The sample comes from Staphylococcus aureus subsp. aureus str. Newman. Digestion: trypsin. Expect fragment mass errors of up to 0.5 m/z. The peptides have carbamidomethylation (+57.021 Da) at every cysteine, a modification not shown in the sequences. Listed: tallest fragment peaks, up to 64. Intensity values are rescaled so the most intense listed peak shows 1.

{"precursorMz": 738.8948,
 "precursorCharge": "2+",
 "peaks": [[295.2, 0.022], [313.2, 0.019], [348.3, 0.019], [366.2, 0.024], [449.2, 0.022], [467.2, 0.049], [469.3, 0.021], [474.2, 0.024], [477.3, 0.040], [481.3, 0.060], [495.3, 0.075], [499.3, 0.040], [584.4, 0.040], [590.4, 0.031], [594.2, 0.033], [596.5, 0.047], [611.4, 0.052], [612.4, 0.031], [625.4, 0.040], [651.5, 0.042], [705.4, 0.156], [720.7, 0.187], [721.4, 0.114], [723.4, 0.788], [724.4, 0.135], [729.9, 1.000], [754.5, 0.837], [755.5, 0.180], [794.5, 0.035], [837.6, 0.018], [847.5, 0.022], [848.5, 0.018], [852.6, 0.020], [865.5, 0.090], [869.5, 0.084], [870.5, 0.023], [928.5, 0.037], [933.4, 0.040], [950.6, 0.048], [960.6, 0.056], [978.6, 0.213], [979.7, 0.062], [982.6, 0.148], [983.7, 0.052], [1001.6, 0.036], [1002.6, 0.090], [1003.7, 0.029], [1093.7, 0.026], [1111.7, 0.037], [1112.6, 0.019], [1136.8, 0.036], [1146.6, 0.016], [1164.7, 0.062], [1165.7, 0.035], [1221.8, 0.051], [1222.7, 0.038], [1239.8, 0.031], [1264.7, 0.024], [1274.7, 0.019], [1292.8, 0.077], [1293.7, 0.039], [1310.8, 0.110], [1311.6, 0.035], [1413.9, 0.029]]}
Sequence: R[+10.0083]AQEIDAALWGAR[+10.0083] - confident
Modifications: a heavy SILAC label on R1 and a heavy SILAC label on R13
Elemental formula: C51[13C]12H101N13[15N]8O19
Protein match: Nicotinate phosphoribosyltransferase (nadC, A0A0H3K9A0)
Protein positions: 162-174
Observed mass: 1475.775 Da
Residues the ladder does not order: G11-R13
Fragment assignments: y3-H2O (295.2), y3 (313.2), b3-H2O (348.3), b3 (366.2), b4-H2O (477.3), y4-H2O (481.3), b4 (495.3), y4 (499.3), b5-H2O (590.4), y5 (612.4), b6-H2O (705.4), b6 (723.4), b6 iso1 (724.4), precursor-H2O++ (729.9), y7 (754.5), y7 iso1 (755.5), b7 (794.5), b8-H2O (847.5), b8 (865.5), y8 (869.5), y8 iso1 (870.5), a9 (950.6), b9-H2O (960.6), b9 (978.6), b9 iso1 (979.7), y9 (982.6), y9 iso1 (983.7), y10-H2O (1093.7), y10 (1111.7), y10 iso1 (1112.6), a10 (1136.8), b10-H2O (1146.6), b10 (1164.7), b10 iso1 (1165.7), y11 (1239.8), a12 (1264.7), b12-H2O (1274.7), y12 (1310.8), y12 iso1 (1311.6)